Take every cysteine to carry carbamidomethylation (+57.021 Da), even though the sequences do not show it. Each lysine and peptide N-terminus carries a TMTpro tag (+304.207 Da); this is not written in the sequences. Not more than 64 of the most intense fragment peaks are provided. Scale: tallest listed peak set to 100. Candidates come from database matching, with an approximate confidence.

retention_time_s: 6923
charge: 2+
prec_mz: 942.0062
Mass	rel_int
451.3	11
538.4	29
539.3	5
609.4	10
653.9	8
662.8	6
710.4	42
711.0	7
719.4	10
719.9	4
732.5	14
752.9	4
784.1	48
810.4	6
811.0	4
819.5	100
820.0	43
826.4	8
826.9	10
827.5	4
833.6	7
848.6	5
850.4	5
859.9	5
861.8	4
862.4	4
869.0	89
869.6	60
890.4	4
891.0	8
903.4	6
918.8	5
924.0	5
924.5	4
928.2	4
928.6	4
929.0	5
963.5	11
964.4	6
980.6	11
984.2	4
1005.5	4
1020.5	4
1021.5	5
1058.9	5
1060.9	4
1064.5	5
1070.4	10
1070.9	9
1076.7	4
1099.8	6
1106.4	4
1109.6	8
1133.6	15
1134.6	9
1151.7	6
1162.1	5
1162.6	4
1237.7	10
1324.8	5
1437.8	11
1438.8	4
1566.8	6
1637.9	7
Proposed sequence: GIGTVTFEQSIEAVQ, 0.90
Modified residues: only the fixed ones; Mass error: -1.6 ppm; Protein: Heterogeneous nuclear ribonucleoprotein M (HNRNPM, P52272); Measured neutral mass: 1881.998 Da; Order not shown by the fragments: G1-V5, V14-Q15
Explained peaks: 732.5 -> b5 | 833.6 -> b6 | 903.4 -> y8 | 980.6 -> b7 | 1109.6 -> b8 | 1133.6 -> y10-H2O | 1134.6 -> y10-H2O iso1 | 1151.7 -> y10 | 1237.7 -> b9 | 1324.8 -> b10 | 1437.8 -> b11 | 1438.8 -> b11 iso1 | 1566.8 -> b12 | 1637.9 -> b13

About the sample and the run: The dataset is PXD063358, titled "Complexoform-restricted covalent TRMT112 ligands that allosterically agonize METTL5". Species sampled: Homo sapiens. Sample details: strain: Ramos; material: cells; extract: streptavidin enrichment of probe-labelled proteins (protein-directed ABPP); method: TMT multiplex, MS3, Orbitrap; multiplexed conditions: DMSO or competitors FWG-1A, FWG-1B, FWG-2A, FWG-2B (50 µM, 3 h) followed by alkyne probes FWG-3A, FWG-3B, FWG-4A, FWG-4B (10 µM, 1 h); fraction: 06. The protein sample was treated with trypsin for digestion. Frag. method: CID. Expect fragment mass errors of up to 0.5 m/z.